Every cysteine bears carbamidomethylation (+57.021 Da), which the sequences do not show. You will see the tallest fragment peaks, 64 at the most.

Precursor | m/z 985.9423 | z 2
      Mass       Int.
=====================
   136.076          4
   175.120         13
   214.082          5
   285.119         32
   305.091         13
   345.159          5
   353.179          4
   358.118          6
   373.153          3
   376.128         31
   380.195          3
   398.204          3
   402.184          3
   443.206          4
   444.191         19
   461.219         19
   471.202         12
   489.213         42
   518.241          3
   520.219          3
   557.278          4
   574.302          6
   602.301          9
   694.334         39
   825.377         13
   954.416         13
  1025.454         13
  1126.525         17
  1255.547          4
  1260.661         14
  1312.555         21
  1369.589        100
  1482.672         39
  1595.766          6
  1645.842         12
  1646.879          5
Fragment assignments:
ion	m/z
y_1	175.120
y_6	694.334
y_7	825.377
y_8	954.416
y_9	1025.454
y_11	1255.547
y_12	1312.555
y_13	1369.589
y_14	1482.672
y_15	1595.766
b_3	305.091
b_4	376.128
b_5	489.213
b_6	602.301
b_4-H2O	358.118
b_5-H2O	471.202
a_5	461.219
a_6	574.302
internal CAL	345.159
internal GCAL	402.184
internal PGMYA	520.219
immonium Y	136.076
Proposed sequence: SGCALIGGETAEMPGMYAR - 0.99
Calculated monoisotopic mass: 1969.8696 Da | Intensity explained: 76% | Neutral mass: 1969.870 Da

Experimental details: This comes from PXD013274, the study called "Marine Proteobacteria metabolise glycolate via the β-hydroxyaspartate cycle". The specimen is from Paracoccus denitrificans PD1222. Conditions of this sample: strain: PD1222; material: cells; time: mid-exponential phase; extract: SDS lysate, tryptic peptides (SP3). Proteolytic enzyme: trypsin. Mass spectrometer used: Q Exactive.